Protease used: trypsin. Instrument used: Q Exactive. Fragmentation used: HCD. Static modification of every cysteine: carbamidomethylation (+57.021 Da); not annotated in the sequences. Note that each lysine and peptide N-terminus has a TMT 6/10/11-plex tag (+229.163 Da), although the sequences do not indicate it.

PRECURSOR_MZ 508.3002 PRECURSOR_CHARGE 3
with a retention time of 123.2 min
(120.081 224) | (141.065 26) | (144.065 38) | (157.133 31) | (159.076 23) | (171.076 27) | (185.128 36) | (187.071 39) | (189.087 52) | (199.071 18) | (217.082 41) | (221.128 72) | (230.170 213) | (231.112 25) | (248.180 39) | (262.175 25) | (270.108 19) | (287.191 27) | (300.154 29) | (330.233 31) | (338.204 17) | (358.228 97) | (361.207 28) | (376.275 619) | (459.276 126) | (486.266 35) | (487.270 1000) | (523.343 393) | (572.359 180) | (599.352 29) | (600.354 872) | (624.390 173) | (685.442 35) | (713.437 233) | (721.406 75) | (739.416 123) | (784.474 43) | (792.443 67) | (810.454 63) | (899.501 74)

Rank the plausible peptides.
GAEILADTFK
Chance of being right: 99%
Alternatives: n/a

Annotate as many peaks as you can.
487.270 is b3, 600.354 is b4, 376.275 is y1, 523.343 is y2, 713.437 is b5, 120.081 is immonium F, 230.170 is cleaved tag, 572.359 is a4, 624.390 is y3, 459.276 is a3, 739.416 is y4, 358.228 is b2, 721.406 is y4-18, 899.501 is b7, 792.443 is y5-18, 810.454 is y5, 189.087 is internal DT-28, 784.474 is b6, 217.082 is internal DT, 187.071 is internal AD, 185.128 is internal LA, 685.442 is a5, 157.133 is internal LA-28, 330.233 is a2, 300.154 is internal LAD, 361.207 is y4-18^2+, 287.191 is b1, 262.175 is y2^2+, 159.076 is internal AD-28, 199.071 is internal DT-18

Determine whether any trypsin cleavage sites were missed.
The peptide contains none.

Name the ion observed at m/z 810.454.
m/z 810.454 is identified as y5, representing the last 5 residues (ADTFK), charge 1+.

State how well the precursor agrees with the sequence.
Expected m/z 508.3009; deviation -1.4 ppm.

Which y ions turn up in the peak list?
y1, y2, y3, y4 and y5.